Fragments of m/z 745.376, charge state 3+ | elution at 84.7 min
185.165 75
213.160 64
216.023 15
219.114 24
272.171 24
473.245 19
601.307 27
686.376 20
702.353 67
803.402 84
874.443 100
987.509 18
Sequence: VIEGSTVIC(cam)NSSIATTQSNPR - 90%
Modified residues: carbamidomethylation on C9 | Elemental formula: C91H156N28O35S | Explained intensity: 93% | Cleavages seen: 9 of 20 | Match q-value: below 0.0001 | Species: Caenorhabditis elegans
Peak identities: 272.171 y2+, 473.245 y4+, 601.307 y5+, 702.353 y6+, 803.402 y7+, 874.443 y8+, 987.509 y9+, 213.160 b2+, 686.376 b7+, 185.165 a2+

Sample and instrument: Sample species: Caenorhabditis elegans. Conditions of this sample: material: whole animals, neuronal proteins labelled by TurboID; genotype: pan-neuronal pkc-1(A160E) gain of function; pan-neuronal TurboID; time: young adult; extract: streptavidin-enriched proteins, total peptides. The digest was prepared with trypsin. Setup: Q Exactive HF, HCD.